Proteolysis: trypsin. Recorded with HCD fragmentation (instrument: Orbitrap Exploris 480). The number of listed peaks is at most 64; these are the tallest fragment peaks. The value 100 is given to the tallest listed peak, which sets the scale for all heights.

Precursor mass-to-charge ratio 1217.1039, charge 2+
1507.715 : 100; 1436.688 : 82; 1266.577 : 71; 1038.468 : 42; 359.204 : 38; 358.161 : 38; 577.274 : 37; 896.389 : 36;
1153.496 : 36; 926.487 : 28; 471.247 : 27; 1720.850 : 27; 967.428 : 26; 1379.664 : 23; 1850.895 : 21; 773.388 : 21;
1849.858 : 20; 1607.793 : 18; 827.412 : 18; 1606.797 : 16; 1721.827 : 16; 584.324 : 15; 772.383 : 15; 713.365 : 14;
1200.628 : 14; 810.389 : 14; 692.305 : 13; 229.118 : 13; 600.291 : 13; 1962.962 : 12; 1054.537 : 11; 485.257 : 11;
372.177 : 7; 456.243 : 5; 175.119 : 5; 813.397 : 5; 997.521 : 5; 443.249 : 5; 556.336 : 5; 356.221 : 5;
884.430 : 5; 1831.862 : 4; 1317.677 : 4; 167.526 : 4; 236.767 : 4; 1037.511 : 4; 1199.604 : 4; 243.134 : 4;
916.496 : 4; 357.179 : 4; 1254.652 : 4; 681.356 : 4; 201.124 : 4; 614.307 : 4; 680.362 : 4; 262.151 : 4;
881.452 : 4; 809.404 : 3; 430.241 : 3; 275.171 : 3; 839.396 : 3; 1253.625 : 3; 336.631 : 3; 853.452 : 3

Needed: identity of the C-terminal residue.
Arginine (R)

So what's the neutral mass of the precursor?
(m/z − 1.00728) × 2 = 2432.193 Da.

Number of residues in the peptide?
23 residues in total.

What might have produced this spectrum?
- VEEILENVAGILDAAGFDSMPSR (99%)

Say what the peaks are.
y1 (175.12); a2 (201.12); b2 (229.12); internal EI (243.13); y2 (262.15); internal EIL (356.22); internal LEN (357.18); b3 (358.16); y3 (359.20); internal EEI (372.18); a4 (443.25); internal LENV (456.24); b4 (471.25); internal EEIL (485.26); a5 (556.34); y5 (577.27); b5 (584.32); y6 (692.31); b6 (713.37); b7-H2O (809.40); b7-NH3 (810.39); b7 (827.41); y8 (896.39); b8 (926.49); y9 (967.43); b9 (997.52); b10-NH3 (1037.51); y10 (1038.47); b10 (1054.54); y11 (1153.50); y12 (1266.58); y13 (1379.66); y14 (1436.69); y15 (1507.72); y16 (1606.80); y16 M+1 (1607.79); y17 (1720.85); y18-H2O (1831.86); y18 (1849.86); y19 (1962.96)

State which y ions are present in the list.
y1, y2, y3, y5, y6, y8, y9, y10, y11, y12, y13, y14, y15, y16, y17, y18 and y19.

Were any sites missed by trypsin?
None were missed.